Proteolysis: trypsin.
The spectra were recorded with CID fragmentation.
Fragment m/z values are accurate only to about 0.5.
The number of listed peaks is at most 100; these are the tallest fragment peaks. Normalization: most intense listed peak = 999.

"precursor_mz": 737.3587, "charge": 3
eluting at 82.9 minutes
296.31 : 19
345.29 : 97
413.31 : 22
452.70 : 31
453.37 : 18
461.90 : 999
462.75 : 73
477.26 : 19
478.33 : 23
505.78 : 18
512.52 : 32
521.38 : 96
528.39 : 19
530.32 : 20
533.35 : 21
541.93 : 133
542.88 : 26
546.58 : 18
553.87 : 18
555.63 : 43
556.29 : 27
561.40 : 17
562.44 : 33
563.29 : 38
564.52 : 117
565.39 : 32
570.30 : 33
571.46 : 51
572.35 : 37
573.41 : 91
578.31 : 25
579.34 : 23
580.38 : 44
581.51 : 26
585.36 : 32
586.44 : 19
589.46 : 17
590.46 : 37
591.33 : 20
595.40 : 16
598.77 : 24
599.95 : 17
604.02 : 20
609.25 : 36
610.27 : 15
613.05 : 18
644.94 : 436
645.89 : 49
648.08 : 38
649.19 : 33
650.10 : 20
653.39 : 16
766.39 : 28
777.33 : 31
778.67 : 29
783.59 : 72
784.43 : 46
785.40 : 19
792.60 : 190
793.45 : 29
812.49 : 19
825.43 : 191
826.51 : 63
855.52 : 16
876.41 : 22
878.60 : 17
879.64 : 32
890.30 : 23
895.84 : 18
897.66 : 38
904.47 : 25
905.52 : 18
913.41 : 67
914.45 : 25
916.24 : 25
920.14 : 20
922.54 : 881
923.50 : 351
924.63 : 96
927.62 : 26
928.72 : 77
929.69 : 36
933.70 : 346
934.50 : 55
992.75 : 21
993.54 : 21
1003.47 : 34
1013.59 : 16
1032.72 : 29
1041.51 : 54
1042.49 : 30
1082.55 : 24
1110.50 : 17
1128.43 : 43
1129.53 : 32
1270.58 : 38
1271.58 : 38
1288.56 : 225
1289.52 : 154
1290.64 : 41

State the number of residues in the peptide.
The peptide is 20 residues long.

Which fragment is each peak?
345.29 = y3 +PTK; 825.43 = y8; 922.54 = y9 +P; 461.90 = y9(2+); 1082.55 = y10 +C[Carbamidomethyl]; 541.93 = y10(2+); 585.36 = y11(2+) +S; 570.30 = b5; 913.41 = b8 +TLE; 1041.51 = b9 +Q; 521.38 = b9(2+); 564.52 = b10(2+) +S; 1288.56 = b11 +C[Carbamidomethyl]; 644.94 = b11(2+); 792.60 = b14(2+) +PPT; 933.70 = b17(2+) +PGQ; 904.47 = y9-18; 766.39 = b7-18; 1270.58 = b11-18; 826.51 = y8 isotope; 905.52 = y9-18 isotope; 914.45 = b8 isotope; 923.50 = y9 isotope; 1042.49 = b9 isotope; 1289.52 = b11 isotope

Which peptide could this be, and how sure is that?
GEFHVTLEQSC[Carbamidomethyl]PPTPGQPTK
Posterior probability: 99%